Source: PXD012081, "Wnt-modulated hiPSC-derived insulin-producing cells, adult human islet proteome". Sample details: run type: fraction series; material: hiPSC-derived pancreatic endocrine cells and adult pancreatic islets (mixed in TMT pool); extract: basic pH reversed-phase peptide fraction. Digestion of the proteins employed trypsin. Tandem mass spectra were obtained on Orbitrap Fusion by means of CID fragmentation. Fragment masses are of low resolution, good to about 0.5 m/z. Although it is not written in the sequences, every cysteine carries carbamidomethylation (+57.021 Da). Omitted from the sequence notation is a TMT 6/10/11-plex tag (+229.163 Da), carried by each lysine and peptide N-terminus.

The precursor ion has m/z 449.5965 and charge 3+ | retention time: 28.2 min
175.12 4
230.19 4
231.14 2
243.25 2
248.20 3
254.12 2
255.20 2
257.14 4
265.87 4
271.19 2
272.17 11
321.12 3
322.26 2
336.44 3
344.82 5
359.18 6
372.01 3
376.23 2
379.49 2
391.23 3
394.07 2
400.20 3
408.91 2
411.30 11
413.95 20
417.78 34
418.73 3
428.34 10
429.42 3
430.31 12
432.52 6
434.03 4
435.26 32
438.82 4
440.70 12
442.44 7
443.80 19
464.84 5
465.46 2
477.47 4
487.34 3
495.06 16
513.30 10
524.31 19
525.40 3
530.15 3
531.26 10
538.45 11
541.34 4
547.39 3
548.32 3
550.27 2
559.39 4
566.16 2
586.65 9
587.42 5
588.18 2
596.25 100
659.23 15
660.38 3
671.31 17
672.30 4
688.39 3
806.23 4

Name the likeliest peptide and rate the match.
1. EATQFLRPR (firm, 99%)

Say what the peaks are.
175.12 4 y1
230.19 4 ?
231.14 2 ?
243.25 2 ?
248.20 3 ?
254.12 2 ?
255.20 2 ?
257.14 4 ?
265.87 4 ?
271.19 2 y4 2+
272.17 11 y2
321.12 3 ?
322.26 2 ?
336.44 3 ?
344.82 5 y5 2+
359.18 6 b1
372.01 3 ?
376.23 2 ?
379.49 2 ?
391.23 3 ?
394.07 2 ?
400.20 3 ?
408.91 2 ?
411.30 11 y3-NH3
413.95 20 ?
417.78 34 ?
418.73 3 ?
428.34 10 y3
429.42 3 y3 M+1
430.31 12 b2
432.52 6 ?
434.03 4 ?
435.26 32 ?
438.82 4 ?
440.70 12 ?
442.44 7 ?
443.80 19 parent-H2O 3+
464.84 5 ?
465.46 2 ?
477.47 4 ?
487.34 3 ?
495.06 16 y8 2+
513.30 10 b3-H2O
524.31 19 y4-NH3
525.40 3 y4-NH3 M+1
530.15 3 ?
531.26 10 b3
538.45 11 b7 2+
541.34 4 y4
547.39 3 ?
548.32 3 ?
550.27 2 ?
559.39 4 ?
566.16 2 ?
586.65 9 b8 2+
587.42 5 ?
588.18 2 ?
596.25 100 ?
659.23 15 b4
660.38 3 b4 M+1
671.31 17 y5-NH3
672.30 4 y5-NH3 M+1
688.39 3 y5
806.23 4 ?